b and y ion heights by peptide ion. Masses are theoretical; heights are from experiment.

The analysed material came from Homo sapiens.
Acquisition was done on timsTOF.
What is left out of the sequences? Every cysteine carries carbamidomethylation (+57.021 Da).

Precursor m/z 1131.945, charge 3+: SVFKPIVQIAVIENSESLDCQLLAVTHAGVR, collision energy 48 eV
402.246 -> I=371 = y4+,
539.305 -> I=221 = y5+,
542.332 -> I=778 = b10++,
640.353 -> I=999 = y6+,
739.421 -> I=378 = y7+,
771.476 -> I=364 = b7+,
810.458 -> I=663 = y8+,
1036.626 -> I=528 = y10+,
1050.013 -> I=414 = y19++,
1083.656 -> I=64 = b10+,
1106.555 -> I=471 = y20++

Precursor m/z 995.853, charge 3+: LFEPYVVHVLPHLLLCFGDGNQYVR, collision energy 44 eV
390.202 -> I=724 = b3+,
650.318 -> I=524 = b5+,
736.374 -> I=316 = y6+,
829.477 -> I=250 = b14++,
894.946 -> I=483 = y15++,
908.422 -> I=150 = y8+,
985.514 -> I=125 = b8+,
1055.490 -> I=616 = y9+,
1084.583 -> I=250 = b9+,
1119.086 -> I=999 = y19++,
1215.521 -> I=366 = y10+,
1298.678 -> I=275 = y22++,
1328.605 -> I=391 = y11+

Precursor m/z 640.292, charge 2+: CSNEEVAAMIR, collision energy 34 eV
362.113 -> I=223 = b3+,
419.243 -> I=648 = y3+,
490.281 -> I=510 = y4+,
561.318 -> I=999 = y5+,
620.198 -> I=468 = b5+,
660.386 -> I=755 = y6+,
789.429 -> I=478 = y7+,
918.471 -> I=478 = y8+,
1032.514 -> I=266 = y9+,
1119.546 -> I=202 = y10+

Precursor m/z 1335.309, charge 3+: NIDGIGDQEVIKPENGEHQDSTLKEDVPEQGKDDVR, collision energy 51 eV
274.187 -> I=516 = y2+,
400.183 -> I=540 = b4+,
685.315 -> I=82 = b7+,
689.358 -> I=426 = y6+,
1043.512 -> I=999 = y9+,
1142.580 -> I=426 = y10+

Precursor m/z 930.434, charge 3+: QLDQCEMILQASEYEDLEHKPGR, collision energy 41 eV
297.677 -> I=812 = y5++,
329.193 -> I=571 = y3+,
457.288 -> I=241 = y4+,
594.347 -> I=687 = y5+,
645.266 -> I=410 = b5+,
686.828 -> I=981 = y11++,
723.390 -> I=312 = y6+,
730.344 -> I=401 = y12++,
765.863 -> I=562 = y13++,
829.892 -> I=642 = y14++,
836.474 -> I=794 = y7+,
886.434 -> I=999 = y15++,
905.349 -> I=268 = b7+,
942.976 -> I=705 = y16++,
951.501 -> I=410 = y8+,
1008.496 -> I=490 = y17++,
1018.433 -> I=196 = b8+,
1073.018 -> I=812 = y18++,
1080.543 -> I=285 = y9+,
1153.033 -> I=526 = y19++,
1217.062 -> I=277 = y20++,
1243.607 -> I=89 = y10+,
1330.613 -> I=401 = b11+

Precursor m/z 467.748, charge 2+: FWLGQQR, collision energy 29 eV
303.178 -> I=217 = y2+,
334.155 -> I=284 = b2+,
431.236 -> I=265 = y3+,
488.258 -> I=971 = y4+,
601.342 -> I=999 = y5+,
787.421 -> I=328 = y6+

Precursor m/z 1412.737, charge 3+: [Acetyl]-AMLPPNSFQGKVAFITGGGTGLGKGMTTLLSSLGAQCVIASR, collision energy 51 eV
901.469 -> I=666 = b17++,
904.474 -> I=649 = y17++,
958.490 -> I=433 = b19++,
1161.604 -> I=949 = y11+,
1383.709 -> I=999 = b13+

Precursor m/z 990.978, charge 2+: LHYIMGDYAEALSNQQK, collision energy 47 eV
251.150 -> I=110 = b2+,
414.214 -> I=999 = b3+,
517.273 -> I=291 = y4+,
527.298 -> I=492 = b4+,
604.305 -> I=239 = y5+,
658.338 -> I=115 = b5+,
715.360 -> I=215 = b6+,
717.389 -> I=301 = y6+,
788.426 -> I=220 = y7+,
830.387 -> I=344 = b7+,
917.469 -> I=277 = y8+,
1064.487 -> I=172 = b9+,
1151.569 -> I=210 = y10+,
1193.530 -> I=153 = b10+,
1266.596 -> I=325 = y11+,
1323.618 -> I=96 = y12+,
1377.651 -> I=182 = b12+,
1454.658 -> I=134 = y13+

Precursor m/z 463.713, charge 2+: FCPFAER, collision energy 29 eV
304.162 -> I=29 = y2+,
308.106 -> I=57 = b2+,
375.199 -> I=66 = y3+,
405.159 -> I=28 = b3+,
522.267 -> I=164 = y4+,
619.320 -> I=999 = y5+,
779.350 -> I=32 = y6+

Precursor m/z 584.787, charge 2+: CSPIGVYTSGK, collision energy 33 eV
204.134 -> I=241 = y2+,
291.166 -> I=143 = y3+,
345.123 -> I=211 = b3+,
392.214 -> I=94 = y4+,
458.207 -> I=164 = b4+,
555.277 -> I=524 = y5+,
654.346 -> I=160 = y6+,
711.367 -> I=999 = y7+,
824.451 -> I=264 = y8+,
878.408 -> I=57 = b8+,
921.504 -> I=519 = y9+,
1008.536 -> I=96 = y10+

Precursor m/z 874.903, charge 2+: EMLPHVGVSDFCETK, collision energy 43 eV
261.090 -> I=648 = b2+,
537.234 -> I=230 = y4+,
608.286 -> I=257 = b5+,
684.302 -> I=432 = y5+,
707.354 -> I=540 = b6+,
764.376 -> I=216 = b7+,
799.329 -> I=398 = y6+,
886.361 -> I=371 = y7+,
985.430 -> I=243 = y8+,
1042.451 -> I=999 = y9+,
1065.503 -> I=338 = b10+,
1375.631 -> I=358 = y12+

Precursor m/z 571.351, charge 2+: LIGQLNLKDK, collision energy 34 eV
262.140 -> I=622 = y2+,
390.235 -> I=500 = y3+,
412.255 -> I=329 = b4+,
503.319 -> I=616 = y4+,
617.362 -> I=376 = y5+,
730.446 -> I=452 = y6+,
752.466 -> I=397 = b7+,
858.504 -> I=137 = y7+,
915.526 -> I=999 = y8+,
1028.610 -> I=383 = y9+

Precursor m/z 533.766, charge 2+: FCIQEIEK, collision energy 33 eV
276.155 -> I=216 = y2+,
308.106 -> I=463 = b2+,
389.239 -> I=346 = y3+,
421.190 -> I=440 = b3+,
518.282 -> I=706 = y4+,
549.249 -> I=77 = b4+,
646.341 -> I=982 = y5+,
678.292 -> I=256 = b5+,
759.425 -> I=999 = y6+,
919.455 -> I=343 = y7+,
920.418 -> I=107 = b7+